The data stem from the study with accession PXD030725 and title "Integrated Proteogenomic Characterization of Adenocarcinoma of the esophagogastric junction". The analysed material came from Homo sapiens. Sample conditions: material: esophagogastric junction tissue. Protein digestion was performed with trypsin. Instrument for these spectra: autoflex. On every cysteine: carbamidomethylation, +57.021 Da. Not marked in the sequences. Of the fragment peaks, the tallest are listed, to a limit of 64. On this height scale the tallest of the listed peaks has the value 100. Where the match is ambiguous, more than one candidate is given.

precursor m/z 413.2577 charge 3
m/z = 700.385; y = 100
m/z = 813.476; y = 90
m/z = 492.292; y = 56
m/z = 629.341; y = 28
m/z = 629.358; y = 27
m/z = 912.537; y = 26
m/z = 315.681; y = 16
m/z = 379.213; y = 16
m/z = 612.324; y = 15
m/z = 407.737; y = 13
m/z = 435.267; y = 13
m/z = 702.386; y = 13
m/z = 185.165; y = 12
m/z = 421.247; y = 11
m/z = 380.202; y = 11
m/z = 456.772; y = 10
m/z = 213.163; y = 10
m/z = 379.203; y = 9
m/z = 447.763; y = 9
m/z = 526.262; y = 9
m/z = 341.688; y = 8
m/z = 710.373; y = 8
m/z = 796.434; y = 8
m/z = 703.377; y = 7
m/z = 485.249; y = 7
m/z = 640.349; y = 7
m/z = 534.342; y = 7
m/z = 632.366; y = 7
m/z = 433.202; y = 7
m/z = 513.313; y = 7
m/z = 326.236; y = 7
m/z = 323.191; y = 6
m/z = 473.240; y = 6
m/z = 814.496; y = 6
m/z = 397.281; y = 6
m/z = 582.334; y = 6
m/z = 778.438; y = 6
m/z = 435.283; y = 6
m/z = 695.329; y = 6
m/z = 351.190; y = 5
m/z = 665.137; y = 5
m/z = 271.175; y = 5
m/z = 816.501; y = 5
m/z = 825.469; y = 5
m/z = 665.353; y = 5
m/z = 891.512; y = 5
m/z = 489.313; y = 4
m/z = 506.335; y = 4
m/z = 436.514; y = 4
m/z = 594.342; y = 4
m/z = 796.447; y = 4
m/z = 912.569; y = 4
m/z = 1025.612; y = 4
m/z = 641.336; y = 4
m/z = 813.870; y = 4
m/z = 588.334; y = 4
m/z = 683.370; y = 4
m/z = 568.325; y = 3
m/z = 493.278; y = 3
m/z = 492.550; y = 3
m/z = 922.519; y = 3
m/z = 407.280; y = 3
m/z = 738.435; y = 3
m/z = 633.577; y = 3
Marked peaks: 379.213 (y3+ +FGR), 492.292 (y4+ +L), 629.358 (y5+ +H), 700.385 (y6+ +A), 813.476 (y7+ +L), 912.537 (y8+ +V), 456.772 (y8++), 1025.612 (y9+ +L), 513.313 (y9++), 213.163 (b2+ +LV), 612.324 (y5-NH3+), 683.370 (y6-NH3+), 796.447 (y7-NH3+), 185.165 (a2+), 397.281 (int(LVLA)), 435.267 (int(LAHL))
Top hit: LVLVLAHLFGR
Chance of being right: 0.99
Modified residues: none
Chemical formula: C60H100N16O12
Monoisotopic mass: 1236.7707 Da
Protein's organism: Homo sapiens